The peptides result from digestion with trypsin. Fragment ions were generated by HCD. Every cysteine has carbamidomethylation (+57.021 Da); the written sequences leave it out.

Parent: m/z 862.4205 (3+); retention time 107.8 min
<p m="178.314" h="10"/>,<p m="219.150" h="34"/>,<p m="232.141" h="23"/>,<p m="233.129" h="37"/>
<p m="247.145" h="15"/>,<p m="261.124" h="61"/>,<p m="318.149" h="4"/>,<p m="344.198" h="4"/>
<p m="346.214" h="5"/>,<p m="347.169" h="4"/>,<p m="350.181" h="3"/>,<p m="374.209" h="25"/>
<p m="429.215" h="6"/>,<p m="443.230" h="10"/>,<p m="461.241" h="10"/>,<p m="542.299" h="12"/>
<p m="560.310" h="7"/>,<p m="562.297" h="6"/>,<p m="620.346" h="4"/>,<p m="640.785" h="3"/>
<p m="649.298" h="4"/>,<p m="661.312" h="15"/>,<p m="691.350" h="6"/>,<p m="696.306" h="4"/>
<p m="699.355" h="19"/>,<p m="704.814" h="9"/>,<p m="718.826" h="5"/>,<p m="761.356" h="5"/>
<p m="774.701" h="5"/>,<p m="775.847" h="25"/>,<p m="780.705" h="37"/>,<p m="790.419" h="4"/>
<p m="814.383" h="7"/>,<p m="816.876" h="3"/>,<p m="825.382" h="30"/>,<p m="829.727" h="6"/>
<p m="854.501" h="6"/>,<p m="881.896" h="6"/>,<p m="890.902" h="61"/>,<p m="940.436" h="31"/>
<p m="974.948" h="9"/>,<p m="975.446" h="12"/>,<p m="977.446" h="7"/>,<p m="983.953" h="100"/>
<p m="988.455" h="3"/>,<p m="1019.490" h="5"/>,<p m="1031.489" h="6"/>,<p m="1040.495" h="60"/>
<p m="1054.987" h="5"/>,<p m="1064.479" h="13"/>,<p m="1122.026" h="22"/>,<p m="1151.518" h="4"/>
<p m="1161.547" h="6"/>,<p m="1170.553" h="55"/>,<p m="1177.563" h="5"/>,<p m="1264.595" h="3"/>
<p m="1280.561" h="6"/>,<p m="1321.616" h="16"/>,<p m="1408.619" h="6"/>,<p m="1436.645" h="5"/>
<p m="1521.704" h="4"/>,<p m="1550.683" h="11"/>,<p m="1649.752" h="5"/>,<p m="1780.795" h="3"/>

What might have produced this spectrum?
VFPYISVMVNNGSLSYDHSKDGR
Confidence: almost certain, 99%
Alternatives: n/a

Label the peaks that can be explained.
232.141 -> y2 +GR, 347.169 -> y3 +D, 562.297 -> y5 +SK, 699.355 -> y6 +H, 350.181 -> y6++, 814.383 -> y7 +D, 977.446 -> y8 +Y, 1064.479 -> y9 +S, 1177.563 -> y10 +L, 1264.595 -> y11 +S, 1321.616 -> y12 +G, 661.312 -> y12++, 247.145 -> b2 +VF, 344.198 -> b3 +P, 620.346 -> b5 +YI, 881.896 -> y16-NH3++, 974.948 -> y18-NH3++, 1031.489 -> y19-NH3++, 1161.547 -> y21-NH3++, 219.150 -> a2, 318.149 -> int. SVM, 374.209 -> int. PYI, 461.241 -> int. PYIS, 560.310 -> int. PYISV, 691.350 -> int. PYISVM, 975.446 -> y18-NH3++ isotope

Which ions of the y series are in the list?
y2, y3, y5, y6, y7, y8, y9, y10, y11 and y12.

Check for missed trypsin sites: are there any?
The count is 1, after K20.